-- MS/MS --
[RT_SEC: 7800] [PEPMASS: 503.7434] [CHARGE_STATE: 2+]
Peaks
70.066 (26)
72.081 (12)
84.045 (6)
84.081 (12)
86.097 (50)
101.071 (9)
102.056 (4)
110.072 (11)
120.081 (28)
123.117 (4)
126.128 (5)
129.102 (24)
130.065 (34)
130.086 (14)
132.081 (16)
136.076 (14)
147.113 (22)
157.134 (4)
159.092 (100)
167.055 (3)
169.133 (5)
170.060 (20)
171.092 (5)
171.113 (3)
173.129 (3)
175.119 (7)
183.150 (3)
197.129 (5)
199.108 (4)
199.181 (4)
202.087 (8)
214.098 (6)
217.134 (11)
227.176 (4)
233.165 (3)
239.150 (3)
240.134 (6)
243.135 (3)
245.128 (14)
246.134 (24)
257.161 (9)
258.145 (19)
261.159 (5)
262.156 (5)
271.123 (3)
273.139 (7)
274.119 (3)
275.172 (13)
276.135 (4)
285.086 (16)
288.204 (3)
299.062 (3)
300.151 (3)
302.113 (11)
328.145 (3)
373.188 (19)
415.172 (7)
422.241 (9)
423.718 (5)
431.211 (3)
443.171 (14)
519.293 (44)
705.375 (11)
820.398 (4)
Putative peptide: WDWPFQK
Probability: 99%
Alternative assignments: none
Elemental formula: C51H63N11O11
Precursor mass error: +1.4 ppm
Share of listed intensity explained: 51%
Cleavages seen: 6 of 6
Source protein: SHSP domain-containing protein (hsp-12.3, Q20164)
Position in protein: 13-19
Organism: Caenorhabditis elegans
Precursor neutral mass: 1005.472 Da
Residues the ladder does not order: none
Annotated peaks: immonium P 70.066 | immonium Q-NH3 84.045 | immonium K-NH3 84.081 | immonium Q 101.071 | immonium F 120.081 | y_1-H2O 129.102 | y_1-NH3 130.086 | y_1 147.113 | immonium W 159.092 | y_2-H2O 257.161 | y_2-NH3 258.145 | a_2 274.119 | y_2 275.172 | b_2 302.113 | internal PFQ 373.188 | y_3 422.241 | internal WPF 431.211 | y_4 519.293 | y_5 705.375 | y_6 820.398

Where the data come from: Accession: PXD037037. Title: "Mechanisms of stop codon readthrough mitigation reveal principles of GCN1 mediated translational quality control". Species in the dataset: Caenorhabditis elegans and Homo sapiens. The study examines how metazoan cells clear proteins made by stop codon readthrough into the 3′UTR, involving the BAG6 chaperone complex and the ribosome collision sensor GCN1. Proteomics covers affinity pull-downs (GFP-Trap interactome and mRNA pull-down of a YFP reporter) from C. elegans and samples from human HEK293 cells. Proteolysis was carried out with trypsin. The peptide ions were fragmented by HCD; the mass spectrometer was Q Exactive HF.